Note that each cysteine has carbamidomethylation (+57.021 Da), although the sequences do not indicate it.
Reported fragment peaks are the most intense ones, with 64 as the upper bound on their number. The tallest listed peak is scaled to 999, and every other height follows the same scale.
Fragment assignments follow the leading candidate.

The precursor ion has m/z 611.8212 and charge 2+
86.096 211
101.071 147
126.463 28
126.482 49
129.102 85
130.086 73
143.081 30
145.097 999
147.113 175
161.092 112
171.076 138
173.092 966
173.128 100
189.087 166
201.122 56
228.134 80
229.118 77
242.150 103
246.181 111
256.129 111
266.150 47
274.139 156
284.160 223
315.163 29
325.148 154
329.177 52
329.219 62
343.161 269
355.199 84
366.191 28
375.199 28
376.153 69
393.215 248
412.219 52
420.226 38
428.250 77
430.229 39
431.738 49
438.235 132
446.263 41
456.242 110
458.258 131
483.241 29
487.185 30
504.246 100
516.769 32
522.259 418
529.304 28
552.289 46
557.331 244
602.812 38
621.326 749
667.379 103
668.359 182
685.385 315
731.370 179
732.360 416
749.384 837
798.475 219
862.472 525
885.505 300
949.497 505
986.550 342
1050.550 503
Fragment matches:
147.113  y1 +K
246.181  y2 +V
393.215  y3 +M[Oxidation]
522.259  y4 +E
621.326  y5 +V
749.384  y6 +Q
375.199  y6(2+)
862.472  y7 +L
431.738  y7(2+)
949.497  y8 +S
1050.550  y9 +T
173.092  b2 +TA
274.139  b3 +T
129.102  y1-H2O
130.086  y1-NH3
329.219  y3-CH4SO
458.258  y4-CH4SO
504.246  y4-H2O
557.331  y5-CH4SO
685.385  y6-CH4SO
731.370  y6-H2O
732.360  y6-NH3
366.191  y6-H2O(2+)
798.475  y7-CH4SO
885.505  y8-CH4SO
986.550  y9-CH4SO
516.769  y9-H2O(2+)
552.289  y10-H2O(2+)
256.129  b3-H2O
343.161  b4-H2O
456.242  b5-H2O
145.097  a2
602.812  precursor-H2O(2+)
161.092  internal-TS-CO
171.076  internal-TS-H2O
173.128  internal-SL-CO
189.087  internal-TS
201.122  internal-SL
228.134  internal-QV
229.118  internal-VE
242.150  internal-LQ
376.153  internal-VEM[Oxidation]
428.250  internal-SLQV
430.229  internal-TSLQ
86.096  immonium L/I
101.071  immonium Q
Suggested sequence: TATSLQVEM[Oxidation]VK 99%
Modified residues: oxidation on M9
Theoretical neutral mass: 1221.6275 Da
Intensity explained: 89%
Backbone bonds with an ion: 9 of 10
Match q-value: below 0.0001
Source protein: G domain-containing protein (SMACR_06945, A0A8S8ZGE2)
Location: 206-216

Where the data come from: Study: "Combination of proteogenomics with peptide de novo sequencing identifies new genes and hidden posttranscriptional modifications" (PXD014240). The sample was obtained from Sordaria macrospora. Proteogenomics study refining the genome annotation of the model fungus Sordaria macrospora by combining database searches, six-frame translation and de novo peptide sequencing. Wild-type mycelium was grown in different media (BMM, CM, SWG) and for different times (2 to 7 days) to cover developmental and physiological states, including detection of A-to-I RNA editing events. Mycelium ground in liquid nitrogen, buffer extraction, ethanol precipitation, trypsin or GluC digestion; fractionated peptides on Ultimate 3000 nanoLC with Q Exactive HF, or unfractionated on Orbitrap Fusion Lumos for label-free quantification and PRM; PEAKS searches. Recorded for this sample: strain: R19027 (wild type); genotype: wild type; genome: PRJNA391581; material: mycelium; time: 7 days; medium: BMM liquid medium; method: trypsin digestion, pH 8. Digestion was done with trypsin.